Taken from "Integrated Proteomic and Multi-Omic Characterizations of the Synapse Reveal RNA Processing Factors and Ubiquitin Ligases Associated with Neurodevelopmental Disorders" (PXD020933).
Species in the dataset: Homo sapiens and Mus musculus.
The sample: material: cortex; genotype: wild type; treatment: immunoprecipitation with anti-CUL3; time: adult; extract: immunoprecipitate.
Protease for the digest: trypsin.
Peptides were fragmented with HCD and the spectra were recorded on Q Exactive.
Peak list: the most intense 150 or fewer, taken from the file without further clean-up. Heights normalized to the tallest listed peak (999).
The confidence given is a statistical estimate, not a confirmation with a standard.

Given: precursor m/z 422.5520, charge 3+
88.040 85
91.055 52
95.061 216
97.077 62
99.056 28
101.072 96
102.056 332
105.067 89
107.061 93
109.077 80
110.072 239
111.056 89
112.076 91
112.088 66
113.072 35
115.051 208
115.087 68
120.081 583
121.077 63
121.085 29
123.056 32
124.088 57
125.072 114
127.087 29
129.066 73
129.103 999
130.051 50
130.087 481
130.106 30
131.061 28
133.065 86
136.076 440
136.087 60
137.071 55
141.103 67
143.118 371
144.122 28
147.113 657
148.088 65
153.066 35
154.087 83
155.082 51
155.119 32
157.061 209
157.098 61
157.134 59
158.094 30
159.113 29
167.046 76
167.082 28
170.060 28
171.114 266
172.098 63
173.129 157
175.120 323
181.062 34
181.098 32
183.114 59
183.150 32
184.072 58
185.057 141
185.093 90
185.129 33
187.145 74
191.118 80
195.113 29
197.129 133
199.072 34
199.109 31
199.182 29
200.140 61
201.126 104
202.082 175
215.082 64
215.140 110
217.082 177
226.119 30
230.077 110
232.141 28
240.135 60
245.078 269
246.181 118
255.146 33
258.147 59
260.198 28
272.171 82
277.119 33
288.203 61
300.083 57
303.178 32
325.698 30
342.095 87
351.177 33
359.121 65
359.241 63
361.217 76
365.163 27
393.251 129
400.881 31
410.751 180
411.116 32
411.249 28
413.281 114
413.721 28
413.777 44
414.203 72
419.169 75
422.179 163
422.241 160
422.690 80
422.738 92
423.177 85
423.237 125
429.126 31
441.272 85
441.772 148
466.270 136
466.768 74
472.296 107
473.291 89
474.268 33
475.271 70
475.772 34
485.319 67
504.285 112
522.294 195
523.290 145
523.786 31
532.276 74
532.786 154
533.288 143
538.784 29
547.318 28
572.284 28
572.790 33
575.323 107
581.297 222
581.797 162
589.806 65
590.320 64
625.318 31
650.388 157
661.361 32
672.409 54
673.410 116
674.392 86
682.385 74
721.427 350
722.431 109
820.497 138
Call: SNDEVAKEFVK, near certain
Modified residues: none; Chemical formula: C55H88N14O20; Calculated monoisotopic mass: 1264.6299 Da; Matched intensity: 41%; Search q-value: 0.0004; Neutral mass: 1264.634 Da
Fragment annotation: 147.113 is y1 | 246.181 is y2 | 393.251 is y3 | 197.129 is y3^2 | 522.294 is y4 | 650.388 is y5 | 325.698 is y5^2 | 721.427 is y6 | 361.217 is y6^2 | 820.497 is y7 | 410.751 is y7^2 | 475.271 is y8^2 | 532.786 is y9^2 | 589.806 is y10^2 | 202.082 is b2 | 129.103 is y1-18 | 130.087 is y1-17 | 504.285 is y4-18 | 466.270 is y8-18^2 | 581.297 is y10-17^2 | 184.072 is b2-18 | 185.057 is b2-17 | 300.083 is b3-17 | 429.126 is b4-17 | 359.121 is int. NDE | 88.040 is imm(D) | 102.056 is imm(E) | 120.081 is imm(F) | 121.085 is imm(F) M+1 | 130.106 is y1-18 M+1 | 411.249 is y7^2 M+1 | 466.768 is y8-18^2 M+1 | 475.772 is y8^2 M+1 | 533.288 is y9^2 M+1 | 581.797 is y10-17^2 M+1 | 722.431 is y6 M+1